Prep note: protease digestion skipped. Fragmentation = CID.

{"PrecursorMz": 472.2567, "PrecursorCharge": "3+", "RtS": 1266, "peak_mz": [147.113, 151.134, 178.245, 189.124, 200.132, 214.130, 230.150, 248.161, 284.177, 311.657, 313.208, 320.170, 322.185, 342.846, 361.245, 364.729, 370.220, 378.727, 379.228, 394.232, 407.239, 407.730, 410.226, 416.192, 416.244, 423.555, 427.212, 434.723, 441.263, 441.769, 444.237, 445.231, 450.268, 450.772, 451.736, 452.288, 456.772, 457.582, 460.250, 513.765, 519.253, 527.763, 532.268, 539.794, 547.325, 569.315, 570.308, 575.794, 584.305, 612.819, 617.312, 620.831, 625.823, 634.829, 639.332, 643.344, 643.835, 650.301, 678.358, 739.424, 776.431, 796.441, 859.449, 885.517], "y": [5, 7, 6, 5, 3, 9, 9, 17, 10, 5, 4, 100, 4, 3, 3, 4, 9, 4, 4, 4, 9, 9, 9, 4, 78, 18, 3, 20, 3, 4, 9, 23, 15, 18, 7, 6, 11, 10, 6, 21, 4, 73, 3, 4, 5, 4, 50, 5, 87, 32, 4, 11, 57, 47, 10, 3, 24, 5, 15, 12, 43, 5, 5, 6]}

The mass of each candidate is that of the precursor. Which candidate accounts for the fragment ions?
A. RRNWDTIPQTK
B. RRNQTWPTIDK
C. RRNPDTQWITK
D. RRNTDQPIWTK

C (RRNPDTQWITK). Series b and y, matched ions: 6 for A, 4 for B, 13 for C and 9 for D.

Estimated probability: 99%
Assigned peaks:
- 320.170: b5++
- 584.305: b9++
- 527.763: b8++
- 625.823: b10-H2O++
- 634.829: b10++
- 776.431: y6
- 434.723: b7++
- 248.161: y2
- 620.831: y10-H2O++
- 639.332: b5
- 410.226: b3-NH3
- 230.150: y2-H2O
- 214.130: b3++
- 575.794: b9-NH3++
- 547.325: y4
- 311.657: b5-NH3++
- 147.113: y1
- 519.253: b8-NH3++
- 416.192: TQW internal
- 313.208: b2
- 361.245: y3